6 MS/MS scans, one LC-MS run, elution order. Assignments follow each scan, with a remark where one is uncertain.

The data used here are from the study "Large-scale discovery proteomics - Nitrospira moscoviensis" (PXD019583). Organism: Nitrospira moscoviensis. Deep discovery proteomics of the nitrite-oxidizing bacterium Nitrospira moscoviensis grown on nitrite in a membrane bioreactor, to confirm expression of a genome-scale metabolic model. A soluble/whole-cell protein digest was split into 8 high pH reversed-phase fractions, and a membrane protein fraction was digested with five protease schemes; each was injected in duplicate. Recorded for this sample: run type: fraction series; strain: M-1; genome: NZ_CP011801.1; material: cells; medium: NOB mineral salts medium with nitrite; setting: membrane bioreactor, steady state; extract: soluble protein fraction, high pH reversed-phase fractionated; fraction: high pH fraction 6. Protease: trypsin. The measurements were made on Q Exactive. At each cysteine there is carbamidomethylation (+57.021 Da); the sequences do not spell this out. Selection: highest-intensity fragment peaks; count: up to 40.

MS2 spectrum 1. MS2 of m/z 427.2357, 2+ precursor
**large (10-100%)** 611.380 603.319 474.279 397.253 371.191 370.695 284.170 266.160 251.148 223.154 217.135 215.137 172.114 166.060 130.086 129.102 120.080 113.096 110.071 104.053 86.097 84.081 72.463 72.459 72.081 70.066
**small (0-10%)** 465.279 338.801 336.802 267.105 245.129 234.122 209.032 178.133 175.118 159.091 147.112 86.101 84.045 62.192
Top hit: none found
Measured neutral mass: 852.457 Da

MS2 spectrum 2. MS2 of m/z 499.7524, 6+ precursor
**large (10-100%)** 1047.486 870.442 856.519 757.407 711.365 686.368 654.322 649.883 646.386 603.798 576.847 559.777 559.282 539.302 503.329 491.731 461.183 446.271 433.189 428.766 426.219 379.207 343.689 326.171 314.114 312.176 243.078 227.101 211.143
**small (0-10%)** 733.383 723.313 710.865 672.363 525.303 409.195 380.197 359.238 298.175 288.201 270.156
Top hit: no reliable match
Measured neutral mass: 2992.471 Da

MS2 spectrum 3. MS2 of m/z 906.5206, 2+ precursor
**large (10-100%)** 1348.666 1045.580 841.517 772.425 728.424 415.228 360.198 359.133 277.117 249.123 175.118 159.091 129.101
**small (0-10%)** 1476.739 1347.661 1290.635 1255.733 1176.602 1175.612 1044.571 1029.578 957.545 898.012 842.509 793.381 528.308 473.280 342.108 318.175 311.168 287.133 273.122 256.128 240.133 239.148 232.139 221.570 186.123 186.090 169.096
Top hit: unidentified
Measured neutral mass: 1811.027 Da

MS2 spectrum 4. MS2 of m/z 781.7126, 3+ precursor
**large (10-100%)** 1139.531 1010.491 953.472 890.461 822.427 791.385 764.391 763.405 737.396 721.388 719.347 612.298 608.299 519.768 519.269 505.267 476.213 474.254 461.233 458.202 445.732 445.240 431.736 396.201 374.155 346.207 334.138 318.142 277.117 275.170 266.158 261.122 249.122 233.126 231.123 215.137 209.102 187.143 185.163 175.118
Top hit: unidentified
Measured neutral mass: 2342.116 Da

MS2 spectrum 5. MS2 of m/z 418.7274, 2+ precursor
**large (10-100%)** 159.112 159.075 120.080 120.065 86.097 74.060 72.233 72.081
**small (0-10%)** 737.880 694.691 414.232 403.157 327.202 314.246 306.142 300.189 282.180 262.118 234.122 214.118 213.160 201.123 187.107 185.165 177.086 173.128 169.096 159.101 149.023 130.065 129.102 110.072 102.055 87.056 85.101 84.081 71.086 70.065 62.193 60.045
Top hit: unknown
Measured neutral mass: 835.440 Da

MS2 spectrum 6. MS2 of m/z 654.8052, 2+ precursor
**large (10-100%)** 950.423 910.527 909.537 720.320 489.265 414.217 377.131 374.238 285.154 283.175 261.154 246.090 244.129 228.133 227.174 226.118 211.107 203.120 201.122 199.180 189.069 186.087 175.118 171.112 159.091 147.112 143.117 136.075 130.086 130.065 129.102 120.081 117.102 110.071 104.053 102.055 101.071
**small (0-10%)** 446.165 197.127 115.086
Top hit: unidentified
Measured neutral mass: 1307.596 Da